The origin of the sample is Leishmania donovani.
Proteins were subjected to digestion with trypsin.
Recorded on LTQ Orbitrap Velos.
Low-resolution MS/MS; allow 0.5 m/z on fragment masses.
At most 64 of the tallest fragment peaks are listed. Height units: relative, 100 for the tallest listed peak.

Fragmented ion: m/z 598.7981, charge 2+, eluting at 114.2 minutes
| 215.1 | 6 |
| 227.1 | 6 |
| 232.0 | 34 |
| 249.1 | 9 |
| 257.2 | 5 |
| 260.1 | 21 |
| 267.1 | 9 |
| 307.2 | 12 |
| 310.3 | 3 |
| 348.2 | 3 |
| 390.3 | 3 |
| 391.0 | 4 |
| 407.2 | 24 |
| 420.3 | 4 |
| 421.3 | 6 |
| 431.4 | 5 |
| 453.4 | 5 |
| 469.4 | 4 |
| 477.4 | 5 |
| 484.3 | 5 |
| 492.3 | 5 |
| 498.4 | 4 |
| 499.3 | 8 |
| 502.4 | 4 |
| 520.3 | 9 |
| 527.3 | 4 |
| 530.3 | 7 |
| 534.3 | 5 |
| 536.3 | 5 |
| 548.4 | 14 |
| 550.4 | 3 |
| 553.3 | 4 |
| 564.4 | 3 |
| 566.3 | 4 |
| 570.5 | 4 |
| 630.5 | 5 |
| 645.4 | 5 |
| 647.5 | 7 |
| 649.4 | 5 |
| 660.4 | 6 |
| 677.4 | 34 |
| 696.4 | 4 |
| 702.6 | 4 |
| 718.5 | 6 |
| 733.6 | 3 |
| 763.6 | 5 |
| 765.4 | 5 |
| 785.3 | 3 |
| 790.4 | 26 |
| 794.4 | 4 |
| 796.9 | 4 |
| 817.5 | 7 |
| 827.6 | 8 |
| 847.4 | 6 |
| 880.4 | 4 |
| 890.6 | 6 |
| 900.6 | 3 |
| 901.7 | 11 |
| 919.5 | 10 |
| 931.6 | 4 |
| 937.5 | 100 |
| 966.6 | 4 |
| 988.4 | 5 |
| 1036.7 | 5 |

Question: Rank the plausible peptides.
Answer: C(cam)VFLEQIC(cam)K
Confidence: confident
Other possibilities: none in contention

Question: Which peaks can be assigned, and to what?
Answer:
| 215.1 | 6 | none
| 227.1 | 6 | none
| 232.0 | 34 | a2
| 249.1 | 9 | none
| 257.2 | 5 | none
| 260.1 | 21 | b2
| 267.1 | 9 | none
| 307.2 | 12 | y2
| 310.3 | 3 | none
| 348.2 | 3 | none
| 390.3 | 3 | none
| 391.0 | 4 | none
| 407.2 | 24 | b3
| 420.3 | 4 | y3
| 421.3 | 6 | none
| 431.4 | 5 | none
| 453.4 | 5 | none
| 469.4 | 4 | none
| 477.4 | 5 | none
| 484.3 | 5 | none
| 492.3 | 5 | a4
| 498.4 | 4 | none
| 499.3 | 8 | none
| 502.4 | 4 | none
| 520.3 | 9 | b4
| 527.3 | 4 | none
| 530.3 | 7 | y4-18
| 534.3 | 5 | none
| 536.3 | 5 | none
| 548.4 | 14 | y4
| 550.4 | 3 | none
| 553.3 | 4 | none
| 564.4 | 3 | none
| 566.3 | 4 | none
| 570.5 | 4 | none
| 630.5 | 5 | none
| 645.4 | 5 | none
| 647.5 | 7 | none
| 649.4 | 5 | b5
| 660.4 | 6 | y5-17
| 677.4 | 34 | y5
| 696.4 | 4 | none
| 702.6 | 4 | none
| 718.5 | 6 | none
| 733.6 | 3 | none
| 763.6 | 5 | none
| 765.4 | 5 | none
| 785.3 | 3 | none
| 790.4 | 26 | y6
| 794.4 | 4 | none
| 796.9 | 4 | none
| 817.5 | 7 | none
| 827.6 | 8 | none
| 847.4 | 6 | none
| 880.4 | 4 | none
| 890.6 | 6 | b7
| 900.6 | 3 | none
| 901.7 | 11 | none
| 919.5 | 10 | y7-18
| 931.6 | 4 | none
| 937.5 | 100 | y7
| 966.6 | 4 | none
| 988.4 | 5 | none
| 1036.7 | 5 | none

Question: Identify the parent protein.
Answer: C2 domain containing protein, putative (LdCL_130008900, A0A3S5H6N3), residues 298 to 306 (shared; other genes: 2).

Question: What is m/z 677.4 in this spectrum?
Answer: At m/z 677.4: y5, corresponding to the last 5 residues (EQICK), charge 1+.

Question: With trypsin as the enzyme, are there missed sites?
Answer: It has none.

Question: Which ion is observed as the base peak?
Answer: Peak at m/z 937.5, assigned y7: the last 7 residues (FLEQICK), charge 1+.